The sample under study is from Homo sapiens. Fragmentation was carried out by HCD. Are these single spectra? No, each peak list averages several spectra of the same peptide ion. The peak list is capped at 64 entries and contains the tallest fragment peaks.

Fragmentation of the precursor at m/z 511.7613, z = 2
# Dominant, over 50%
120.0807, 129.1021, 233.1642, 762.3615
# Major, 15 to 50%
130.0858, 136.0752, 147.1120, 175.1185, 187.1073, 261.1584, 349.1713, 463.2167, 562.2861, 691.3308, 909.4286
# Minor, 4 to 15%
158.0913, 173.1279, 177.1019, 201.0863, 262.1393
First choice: IFAEVNSDK - 0.99
Modified residues: none
Formula: C45H71N11O16
Calculated mass: 1021.5080 Da
Explained intensity: 80%
Residues the ladder does not order: none
What each peak is: 147.1120 = y1; 262.1393 = y2; 349.1713 = y3; 463.2167 = y4; 562.2861 = y5; 691.3308 = y6; 762.3615 = y7; 909.4286 = y8; 261.1584 = b2; 129.1021 = y1-H2O; 130.0858 = y1-NH3; 233.1642 = a2; 201.0863 = int. AE; 120.0807 = Imm-F